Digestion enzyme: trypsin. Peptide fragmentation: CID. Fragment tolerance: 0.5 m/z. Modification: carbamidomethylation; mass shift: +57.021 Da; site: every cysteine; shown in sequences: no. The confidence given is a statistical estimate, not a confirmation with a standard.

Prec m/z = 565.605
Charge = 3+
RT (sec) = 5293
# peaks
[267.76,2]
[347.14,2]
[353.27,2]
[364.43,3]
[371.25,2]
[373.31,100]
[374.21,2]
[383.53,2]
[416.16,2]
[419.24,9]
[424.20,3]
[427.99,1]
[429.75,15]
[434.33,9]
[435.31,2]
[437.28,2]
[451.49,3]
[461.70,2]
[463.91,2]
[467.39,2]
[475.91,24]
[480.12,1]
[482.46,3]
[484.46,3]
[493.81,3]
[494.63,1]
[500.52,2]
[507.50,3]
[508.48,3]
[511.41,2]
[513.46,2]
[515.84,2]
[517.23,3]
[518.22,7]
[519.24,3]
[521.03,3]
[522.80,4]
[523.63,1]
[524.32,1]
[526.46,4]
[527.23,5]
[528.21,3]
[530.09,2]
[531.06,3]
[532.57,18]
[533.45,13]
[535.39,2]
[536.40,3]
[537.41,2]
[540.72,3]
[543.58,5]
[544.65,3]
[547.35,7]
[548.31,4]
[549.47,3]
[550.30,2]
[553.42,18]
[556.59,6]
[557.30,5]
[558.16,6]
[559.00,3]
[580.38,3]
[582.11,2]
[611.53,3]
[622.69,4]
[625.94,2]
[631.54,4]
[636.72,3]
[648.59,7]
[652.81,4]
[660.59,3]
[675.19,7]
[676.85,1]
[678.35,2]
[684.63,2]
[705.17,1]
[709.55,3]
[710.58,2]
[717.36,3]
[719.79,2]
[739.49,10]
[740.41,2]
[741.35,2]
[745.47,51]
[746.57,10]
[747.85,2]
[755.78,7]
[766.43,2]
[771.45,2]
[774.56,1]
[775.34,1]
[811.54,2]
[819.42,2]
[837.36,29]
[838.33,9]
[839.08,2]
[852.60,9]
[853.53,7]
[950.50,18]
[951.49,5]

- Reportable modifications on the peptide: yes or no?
  Yes, it has phosphorylation on S3.

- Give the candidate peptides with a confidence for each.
  GIS(+79.97)LEEGALPDVSATR, probability 0.99

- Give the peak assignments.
  y7++ = 373.31; b8++ = 419.24; y8++ = 429.75; y4 = 434.33; y4 isotope = 435.31; b9++ = 475.91; y10++ = 493.81; b5 = 580.38; b8-H3PO4 = 739.49; b8-H3PO4 isotope = 740.41; y7 = 745.47; y7 isotope = 746.57; b8 = 837.36; b8 isotope = 838.33; b9-H3PO4 = 852.60; b9 = 950.50; b9 isotope = 951.49

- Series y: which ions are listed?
  y4, y7, y8 and y10.

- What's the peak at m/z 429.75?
  m/z 429.75 is y8++: the last 8 residues (LPDVSATR), charge 2+.

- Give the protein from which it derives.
  Xin actin-binding repeat-containing protein 1 (Xirp1, O70373), residues 293 to 308.